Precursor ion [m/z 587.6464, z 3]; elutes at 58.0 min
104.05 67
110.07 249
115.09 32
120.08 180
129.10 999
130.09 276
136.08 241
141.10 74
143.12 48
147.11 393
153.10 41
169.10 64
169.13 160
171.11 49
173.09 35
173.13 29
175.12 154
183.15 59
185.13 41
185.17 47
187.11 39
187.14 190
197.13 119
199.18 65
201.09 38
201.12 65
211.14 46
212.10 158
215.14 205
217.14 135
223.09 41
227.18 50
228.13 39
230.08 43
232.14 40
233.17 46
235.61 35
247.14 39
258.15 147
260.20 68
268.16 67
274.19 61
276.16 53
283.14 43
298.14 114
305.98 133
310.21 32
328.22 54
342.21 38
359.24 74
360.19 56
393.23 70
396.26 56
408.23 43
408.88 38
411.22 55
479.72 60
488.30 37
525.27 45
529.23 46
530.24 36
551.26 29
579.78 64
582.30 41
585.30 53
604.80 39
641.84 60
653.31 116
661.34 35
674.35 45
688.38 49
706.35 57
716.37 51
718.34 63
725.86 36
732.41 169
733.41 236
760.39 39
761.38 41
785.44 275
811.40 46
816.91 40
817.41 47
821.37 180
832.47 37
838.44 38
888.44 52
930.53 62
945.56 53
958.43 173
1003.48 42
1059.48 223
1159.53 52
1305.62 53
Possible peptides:
#1 KTIIFVTHDMDEALK	very high
Molecular formula: C79H129N19O24S; Precursor mass error: -0.3 ppm; Intensity explained: 39%; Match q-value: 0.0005; From protein: Quaternary amine transport ATP-binding protein (opuCA, Q18A90); Species: Clostridioides difficile; Measured neutral mass: 1759.917 Da; Order taken from the database: T2-I4, M10-A13
Annotated peaks:
ion	m/z
y1	147.11
y2	260.20
y6	706.35
y7	821.37
y8	958.43
y8^2+	479.72
y9	1059.48
y9^2+	530.24
y10^2+	579.78
y11	1305.62
y11^2+	653.31
y14^2+	816.91
y1-H2O	129.10
y1-NH3	130.09
int(TII-H2O)	310.21
int(TII)	328.22
M immonium	104.05
H immonium	110.07
F immonium	120.08
y14^2+ iso1	817.41

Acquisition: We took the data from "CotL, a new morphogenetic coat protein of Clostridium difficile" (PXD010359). The sample was taken from Clostridioides difficile 630. Sample conditions: strain: 630; material: spores; extract: total spore proteins, urea 8 M. Digestion of the proteins employed trypsin. Mass spectrometer Q Exactive HF, fragmentation HCD.